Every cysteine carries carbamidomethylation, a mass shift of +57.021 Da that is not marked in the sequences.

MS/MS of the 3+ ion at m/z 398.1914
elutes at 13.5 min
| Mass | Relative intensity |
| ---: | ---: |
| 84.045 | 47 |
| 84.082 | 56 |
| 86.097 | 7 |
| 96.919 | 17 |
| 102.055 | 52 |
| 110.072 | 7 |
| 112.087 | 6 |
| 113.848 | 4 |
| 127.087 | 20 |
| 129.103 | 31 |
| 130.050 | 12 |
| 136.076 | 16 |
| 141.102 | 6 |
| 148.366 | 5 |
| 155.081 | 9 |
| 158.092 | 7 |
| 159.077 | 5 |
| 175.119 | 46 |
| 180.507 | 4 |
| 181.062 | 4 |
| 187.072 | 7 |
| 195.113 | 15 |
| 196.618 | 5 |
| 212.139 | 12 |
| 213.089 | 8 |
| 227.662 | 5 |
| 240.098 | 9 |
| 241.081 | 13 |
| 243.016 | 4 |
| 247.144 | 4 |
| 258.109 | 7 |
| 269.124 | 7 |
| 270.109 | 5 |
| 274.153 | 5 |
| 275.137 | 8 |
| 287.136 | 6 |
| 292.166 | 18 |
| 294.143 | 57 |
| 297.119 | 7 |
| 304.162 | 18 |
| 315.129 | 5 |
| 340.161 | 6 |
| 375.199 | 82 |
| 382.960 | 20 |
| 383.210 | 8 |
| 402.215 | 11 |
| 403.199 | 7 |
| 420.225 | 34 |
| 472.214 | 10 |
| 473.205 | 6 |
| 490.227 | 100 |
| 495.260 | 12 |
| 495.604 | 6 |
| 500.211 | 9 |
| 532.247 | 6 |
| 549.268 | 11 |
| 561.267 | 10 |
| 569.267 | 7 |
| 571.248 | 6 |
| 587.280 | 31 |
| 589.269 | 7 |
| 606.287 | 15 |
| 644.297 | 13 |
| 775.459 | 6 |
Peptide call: KYQEGPDAER
Conf.: 99%
Competing matches: nothing close
Mods: none
Monoisotopic mass: 1191.5520 Da
Precursor mass error: +0.3 ppm
Share of listed intensity explained: 74%
Bonds covered: 8 of 9
Organism: Homo sapiens
Precursor neutral mass: 1191.552 Da
Residues whose order the peaks leave open: K1-Y2
Identified fragments: {"y_1": 175.119, "y_2": 304.162, "y_3": 375.199, "y_4": 490.227, "y_5": 587.280, "y_5²⁺": 294.143, "y_6": 644.297, "b_2": 292.166, "b_3": 420.225, "b_4": 549.268, "b_4²⁺": 275.137, "b_5": 606.287, "y_1-NH3": 158.092, "y_2-NH3": 287.136, "y_4-H2O": 472.214, "y_5-H2O": 569.267, "b_2-H2O": 274.153, "b_3-H2O": 402.215, "b_3-NH3": 403.199, "b_5-NH3": 589.269, "int. GP-CO": 127.087, "int. GP": 155.081, "int. EG-CO": 159.077, "int. EG": 187.072, "int. PD": 213.089, "int. QE-H2O": 240.098, "int. QE": 258.109, "int. GPD": 270.109, "int. QEG-H2O": 297.119, "int. QEG": 315.129, "immonium E-H2O": 84.045, "immonium K-NH3": 84.082, "immonium E": 102.055, "immonium R-NH3": 112.087, "immonium Y": 136.076}

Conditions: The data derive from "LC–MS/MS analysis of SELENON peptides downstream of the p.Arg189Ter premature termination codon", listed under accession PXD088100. The specimen is from Homo sapiens. The study tests whether the SELENON p.Arg189Ter nonsense variant undergoes translational readthrough by looking for peptides downstream of the premature stop codon. HEK293 cells expressing wild-type or R189* SELENON, grown with sodium selenite, were analysed as whole-cell lysates and as FLAG immunoprecipitates, one run each. Sample details: strain: HEK293; material: cultured cells; genotype: expressing SELENON R189* nonsense variant (FLAG-tagged); treatment: sodium selenite; dose: 1 µM; extract: FLAG immunoprecipitation, gel-separated. Peptides were generated by digestion with trypsin. Instrument: Q Exactive, HCD.